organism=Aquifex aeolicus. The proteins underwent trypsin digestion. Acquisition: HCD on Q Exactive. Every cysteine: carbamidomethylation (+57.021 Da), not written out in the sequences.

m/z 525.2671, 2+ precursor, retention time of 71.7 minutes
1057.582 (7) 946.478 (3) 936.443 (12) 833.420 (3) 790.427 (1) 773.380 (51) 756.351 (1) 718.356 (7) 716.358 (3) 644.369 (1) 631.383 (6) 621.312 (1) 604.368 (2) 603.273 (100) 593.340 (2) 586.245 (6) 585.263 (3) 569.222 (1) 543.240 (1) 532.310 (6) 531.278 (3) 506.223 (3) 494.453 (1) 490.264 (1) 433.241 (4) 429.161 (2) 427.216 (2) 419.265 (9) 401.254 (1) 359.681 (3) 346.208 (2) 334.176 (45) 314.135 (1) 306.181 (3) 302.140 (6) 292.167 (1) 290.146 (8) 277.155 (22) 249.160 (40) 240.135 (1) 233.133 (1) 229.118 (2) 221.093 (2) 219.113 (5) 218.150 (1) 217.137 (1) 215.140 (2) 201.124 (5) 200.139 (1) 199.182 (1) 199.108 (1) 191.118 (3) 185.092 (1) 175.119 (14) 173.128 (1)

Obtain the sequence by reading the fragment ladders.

Precursor neutral mass is 1048.520 Da (m/z 525.2671, charge state 2+).

y series, C-terminal end first, starting from the mass of water plus a proton (19.018):
y1 175.119: +156.101 = R
y2 290.146: +115.027 = D
y4 506.223: +216.077 = tentatively D + T, or E + S, order unknown
y5 603.273: +97.050 = P
y6 716.358: +113.085 = L/I
y7 773.380: +57.022 = G
y8 936.443: +163.063 = Y
From the last y ion up to MH+: 113.08 = L/I

Reading the b ions from the N-terminus, with a proton (1.007) as the start:
b2 277.155: +276.148 = tentatively L/I + Y, order unknown
b3 334.176: +57.021 = G

Putting the steps together: LYGLP<216.077>DR. This is not a full sequence. Each L may be isoleucine.

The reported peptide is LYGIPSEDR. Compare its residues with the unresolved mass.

216.077 = SE (calculated 216.075)
Its calculated mass is 1048.519 Da, and the precursor gives 1048.520.

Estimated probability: 99%
Annotation: y1 175.12 | PS internal 185.09 | YG internal 221.09 | a2 249.16 | b2 277.16 | y2 290.15 | y5(2+) 302.14 | a3 306.18 | PSE internal 314.14 | b3 334.18 | IPSE internal 427.22 | PSED internal 429.16 | y4 506.22 | y5-18 585.26 | y5-17 586.25 | y5 603.27 | y6 716.36 | y7-17 756.35 | y7 773.38 | y8 936.44